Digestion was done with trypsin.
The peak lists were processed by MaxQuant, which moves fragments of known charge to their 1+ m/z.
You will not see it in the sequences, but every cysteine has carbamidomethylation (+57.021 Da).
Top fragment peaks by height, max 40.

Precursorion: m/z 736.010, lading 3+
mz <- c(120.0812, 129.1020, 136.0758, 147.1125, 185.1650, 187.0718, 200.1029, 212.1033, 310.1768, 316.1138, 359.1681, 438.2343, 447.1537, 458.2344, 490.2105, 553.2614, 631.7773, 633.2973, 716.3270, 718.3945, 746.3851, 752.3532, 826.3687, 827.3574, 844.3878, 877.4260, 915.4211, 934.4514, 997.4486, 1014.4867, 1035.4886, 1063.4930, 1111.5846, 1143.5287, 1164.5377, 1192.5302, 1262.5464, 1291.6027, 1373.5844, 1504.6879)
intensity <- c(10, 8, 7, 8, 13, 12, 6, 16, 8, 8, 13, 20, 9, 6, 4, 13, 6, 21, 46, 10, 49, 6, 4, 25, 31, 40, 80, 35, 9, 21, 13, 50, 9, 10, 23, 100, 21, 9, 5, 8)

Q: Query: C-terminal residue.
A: Lysine, K.

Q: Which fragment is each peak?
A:
mz,ion
120.0812,imm(F)
129.1020,y1-18
136.0758,imm(Y)
147.1125,y1
187.0718,GE internal
200.1029,AQ internal
310.1768,y2
316.1138,GEE internal
359.1681,a3
438.2343,y4
447.1537,MGEE internal
553.2614,y5
633.2973,b5
716.3270,y6
746.3851,b6
826.3687,y7-18
827.3574,y7-17
844.3878,y7
877.4260,b7
915.4211,y8
934.4514,b8
1014.4867,y9
1035.4886,a9
1063.4930,b9
1143.5287,y10
1164.5377,a10
1192.5302,b10
1291.6027,b11

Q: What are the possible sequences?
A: DDRVFIMGEEVAQYDGAYK 99%

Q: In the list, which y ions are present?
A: y1, y2, y4, y5, y6, y7, y8, y9 and y10.

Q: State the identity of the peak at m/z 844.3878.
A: The m/z 844.3878 peak is y7, meaning the last 7 residues (QYDGAYK), charge 1+.